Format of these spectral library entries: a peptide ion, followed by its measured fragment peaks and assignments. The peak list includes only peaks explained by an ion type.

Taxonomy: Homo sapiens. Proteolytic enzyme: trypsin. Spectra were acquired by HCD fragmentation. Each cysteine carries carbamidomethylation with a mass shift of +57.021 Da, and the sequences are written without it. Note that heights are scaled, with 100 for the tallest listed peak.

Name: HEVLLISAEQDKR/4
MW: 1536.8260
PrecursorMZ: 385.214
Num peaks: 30
101.072 15 immonium Q
102.056 19 immonium E
110.072 81 immonium H
112.087 8 immonium R-NH3
158.093 13 y1-NH3
175.119 86 y1
239.114 19 a2
249.098 11 b2-H2O
267.109 55 b2
303.214 85 y2
329.170 29 y5-H2O++
338.174 15 y5++
348.167 49 b3-H2O
366.177 84 b3
373.693 25 y6++
400.231 14 y3-H2O
408.204 7 y7-H2O++
417.210 100 y7++
418.241 15 y3
451.268 14 a4
473.751 18 y8++
479.262 88 b4
529.273 7 y4-NH3
546.299 35 y4
564.351 12 a5
592.346 42 b5
657.327 7 y5-H2O
675.342 45 y5
746.378 21 y6
833.412 38 y7
How sure: confident

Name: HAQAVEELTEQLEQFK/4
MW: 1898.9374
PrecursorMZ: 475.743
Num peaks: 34
101.072 18 immonium Q
102.056 50 immonium E
110.072 41 immonium H
120.081 79 immonium F
129.103 21 y1-H2O
130.087 15 y1-NH3
147.113 23 y1
181.109 10 a2
209.104 33 b2
294.182 27 y2
299.172 9 int. QAV
319.152 34 b3-H2O
337.162 41 b3
353.183 24 int. EQL-H2O
359.157 8 int. TEQ
371.193 14 int. EQL
387.710 9 y6-H2O++
404.230 13 y3-H2O
405.212 15 y3-NH3
408.200 100 b4
422.242 13 y3
479.274 9 a5
481.242 8 b9-H2O++
507.268 35 b5
533.273 19 y4-H2O
551.284 32 y4
636.311 21 b6
664.367 30 y5
765.354 28 b7
775.401 17 y6-NH3
792.427 11 y6
878.440 9 b8
921.467 10 y7
1022.515 10 y8
How sure: confident

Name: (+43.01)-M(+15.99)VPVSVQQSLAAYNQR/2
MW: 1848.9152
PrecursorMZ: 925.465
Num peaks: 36
163.053 4 a1
169.133 48 int. VP-CO
175.119 15 y1
191.048 100 b1
197.128 23 int. VP
226.118 8 b2-CH4SO
228.135 4 int. VQ
257.124 4 int. QQ
266.150 20 int. PVS-H2O
284.160 32 int. PVS
290.118 35 b2
296.198 4 int. VPV
303.178 5 y2
315.166 4 int. SVQ
383.230 7 int. VPVS
387.169 3 b3
400.192 3 y3-NH3
417.219 24 y3
511.287 15 int. PVSVQ
580.282 23 y4
639.346 5 y11++
651.323 31 y5
705.337 3 y6-NH3
722.358 36 y6
780.910 8 y14++
835.441 19 y7
922.475 35 y8
1033.518 5 y9-NH3
1050.525 30 y9
1160.574 5 y10-H2O
1161.577 14 y10-NH3
1178.586 61 y10
1277.644 17 y11
1346.689 4 y12-H2O
1364.696 42 y12
1560.817 33 y14
How sure: confident